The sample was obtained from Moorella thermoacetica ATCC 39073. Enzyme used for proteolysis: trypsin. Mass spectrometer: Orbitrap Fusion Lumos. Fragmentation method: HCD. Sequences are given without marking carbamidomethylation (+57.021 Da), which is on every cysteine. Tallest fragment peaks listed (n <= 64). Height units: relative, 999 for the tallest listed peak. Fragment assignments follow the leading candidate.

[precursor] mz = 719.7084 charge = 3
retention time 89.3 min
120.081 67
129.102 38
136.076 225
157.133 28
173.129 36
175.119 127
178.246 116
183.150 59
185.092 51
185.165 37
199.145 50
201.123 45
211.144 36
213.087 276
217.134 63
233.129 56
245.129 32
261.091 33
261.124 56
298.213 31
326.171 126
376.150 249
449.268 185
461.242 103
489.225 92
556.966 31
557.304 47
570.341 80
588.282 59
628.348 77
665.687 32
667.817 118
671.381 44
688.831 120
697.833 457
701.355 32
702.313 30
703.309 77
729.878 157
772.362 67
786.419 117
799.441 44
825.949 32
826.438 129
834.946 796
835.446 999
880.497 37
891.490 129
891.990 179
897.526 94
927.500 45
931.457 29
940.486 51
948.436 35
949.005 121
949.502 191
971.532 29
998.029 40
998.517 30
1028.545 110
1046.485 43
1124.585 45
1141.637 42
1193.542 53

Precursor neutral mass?
It comes to 2156.103 Da, via (m/z − 1.00728) × 3.

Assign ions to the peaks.
Imm-F	120.081
Imm-Y	136.076
y_1	175.119
int. LP-CO	183.150
int. PD-CO	185.092
int. LP	211.144
int. PD	213.087
a_2	233.129
b_2	261.124
int. PDL	326.171
b_3	376.150
y_7²⁺	449.268
y_5	628.348
y_12²⁺	729.878
y_13²⁺	786.419
y_14-H2O²⁺	825.949
y_14-NH3²⁺	826.438
y_14²⁺	834.946
y_14²⁺ 13C	835.446
y_7-NH3	880.497
y_15²⁺	891.490
y_15²⁺ 13C	891.990
y_7	897.526
y_16-NH3²⁺	940.486
y_16²⁺	949.005
y_16²⁺ 13C	949.502

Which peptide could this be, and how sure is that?
YPDLPLGNFQDIRPEINR
Chance of being right: 99%

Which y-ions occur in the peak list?
y1, y5, y7, y12, y13, y14, y15 and y16.